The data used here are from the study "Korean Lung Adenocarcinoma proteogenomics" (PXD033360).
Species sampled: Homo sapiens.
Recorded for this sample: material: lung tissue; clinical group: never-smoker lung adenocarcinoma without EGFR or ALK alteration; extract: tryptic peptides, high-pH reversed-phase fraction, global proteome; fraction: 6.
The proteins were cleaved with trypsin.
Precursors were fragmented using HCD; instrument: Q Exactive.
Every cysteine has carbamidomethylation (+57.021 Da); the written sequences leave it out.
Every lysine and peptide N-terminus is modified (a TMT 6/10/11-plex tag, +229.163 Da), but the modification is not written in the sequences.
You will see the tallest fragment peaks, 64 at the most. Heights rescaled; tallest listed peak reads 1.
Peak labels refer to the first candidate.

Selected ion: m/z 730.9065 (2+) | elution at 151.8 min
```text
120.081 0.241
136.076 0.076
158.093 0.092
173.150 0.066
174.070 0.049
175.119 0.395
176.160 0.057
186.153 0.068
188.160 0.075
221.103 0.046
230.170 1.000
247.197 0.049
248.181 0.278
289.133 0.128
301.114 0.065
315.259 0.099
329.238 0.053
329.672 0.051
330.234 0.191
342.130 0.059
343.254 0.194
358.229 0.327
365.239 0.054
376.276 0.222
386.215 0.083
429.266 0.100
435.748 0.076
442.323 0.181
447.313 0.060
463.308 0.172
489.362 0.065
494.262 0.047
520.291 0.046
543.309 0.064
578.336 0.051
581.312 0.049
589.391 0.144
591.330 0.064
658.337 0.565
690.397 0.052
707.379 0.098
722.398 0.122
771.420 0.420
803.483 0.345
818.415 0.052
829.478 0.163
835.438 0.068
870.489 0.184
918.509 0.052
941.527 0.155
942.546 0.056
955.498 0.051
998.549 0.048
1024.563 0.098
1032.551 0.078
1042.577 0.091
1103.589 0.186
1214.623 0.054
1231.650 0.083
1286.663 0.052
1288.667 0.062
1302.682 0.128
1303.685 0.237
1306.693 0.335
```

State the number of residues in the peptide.
Peptide length = 11 residues.

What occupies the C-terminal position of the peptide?
R, that is, arginine.

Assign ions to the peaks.
y1 +R 175.119, y4 +TLM 520.291, y5 +A 591.330, y6 +V 690.397, y7 +L 803.483, y8 +D 918.509, y9 +N 1032.551, y10 +A 1103.589, b1 +Q 358.229, b2 +A 429.266, b3 +N 543.309, b4 +D 658.337, b5 +L 771.420, b6 +V 870.489, b7 +A 941.527, b8 +T 1042.577, y1-NH3 158.093, y2-NH3 289.133, b8-H2O 1024.563, a1 330.234, precursor-NH3++ 722.398, int(AND) 301.114, tag ion 230.170

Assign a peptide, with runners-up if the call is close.
1. QANDLVATLMR: 0.99